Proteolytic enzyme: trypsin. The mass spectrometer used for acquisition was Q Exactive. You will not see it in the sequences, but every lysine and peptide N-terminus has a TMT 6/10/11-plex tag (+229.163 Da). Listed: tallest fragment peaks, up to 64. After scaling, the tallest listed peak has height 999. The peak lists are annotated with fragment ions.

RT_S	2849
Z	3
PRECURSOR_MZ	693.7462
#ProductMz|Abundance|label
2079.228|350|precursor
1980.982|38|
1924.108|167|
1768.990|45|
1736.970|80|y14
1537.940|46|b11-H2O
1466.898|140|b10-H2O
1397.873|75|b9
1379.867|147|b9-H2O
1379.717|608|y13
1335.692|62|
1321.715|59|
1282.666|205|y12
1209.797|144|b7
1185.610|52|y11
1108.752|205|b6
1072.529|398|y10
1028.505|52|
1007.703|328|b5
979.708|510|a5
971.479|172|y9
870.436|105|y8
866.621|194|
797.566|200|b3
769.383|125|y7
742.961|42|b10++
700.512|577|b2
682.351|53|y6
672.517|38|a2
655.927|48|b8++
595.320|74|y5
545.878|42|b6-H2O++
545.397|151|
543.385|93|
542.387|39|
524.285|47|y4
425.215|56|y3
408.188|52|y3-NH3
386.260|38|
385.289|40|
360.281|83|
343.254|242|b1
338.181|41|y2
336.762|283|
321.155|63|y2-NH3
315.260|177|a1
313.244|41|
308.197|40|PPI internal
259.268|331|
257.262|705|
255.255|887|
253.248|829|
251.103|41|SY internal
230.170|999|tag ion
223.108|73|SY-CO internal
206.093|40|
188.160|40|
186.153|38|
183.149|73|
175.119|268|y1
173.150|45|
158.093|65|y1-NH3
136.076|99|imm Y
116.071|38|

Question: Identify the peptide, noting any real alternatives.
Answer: LKPPITTTSSAVSYR
Conf.: 0.99
Lower-ranked matches: -

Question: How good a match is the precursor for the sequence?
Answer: The deviation from the calculated m/z of 693.7453 is +1.3 ppm.